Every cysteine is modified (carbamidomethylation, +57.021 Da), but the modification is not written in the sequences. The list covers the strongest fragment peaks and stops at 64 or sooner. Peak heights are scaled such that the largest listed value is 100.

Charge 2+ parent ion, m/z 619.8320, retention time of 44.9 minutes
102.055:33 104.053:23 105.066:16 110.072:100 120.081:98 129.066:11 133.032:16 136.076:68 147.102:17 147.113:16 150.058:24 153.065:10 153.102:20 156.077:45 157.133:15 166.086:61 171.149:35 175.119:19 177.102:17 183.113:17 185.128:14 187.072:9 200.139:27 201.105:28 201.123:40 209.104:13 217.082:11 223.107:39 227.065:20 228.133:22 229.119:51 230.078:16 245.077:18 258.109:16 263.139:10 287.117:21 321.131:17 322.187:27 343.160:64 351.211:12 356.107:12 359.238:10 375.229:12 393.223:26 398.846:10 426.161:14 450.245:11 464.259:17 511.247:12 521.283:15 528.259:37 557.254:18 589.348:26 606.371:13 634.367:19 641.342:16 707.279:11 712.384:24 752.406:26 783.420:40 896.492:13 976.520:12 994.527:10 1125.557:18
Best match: LDNLAALHAGLM (confidence 99%)
Chemical formula: C54H91N15O16S
Calculated monoisotopic mass: 1237.6489 Da
Bonds covered: 9 of 11
Order taken from the database: H8-G10
Annotation: 104.053 [imm(M)], 110.072 [imm(H)], 150.058 [y1], 201.123 [a2], 229.119 [b2], 263.139 [y2], 322.187 [int. ALH], 343.160 [b3], 393.223 [int. AALH], 528.259 [y5], 641.342 [y6], 712.384 [y7], 783.420 [y8], 896.492 [y9], 976.520 [b10], 1125.557 [y11]

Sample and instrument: Proteins were digested with trypsin. MS instrument: Q Exactive HF | fragmentation: HCD.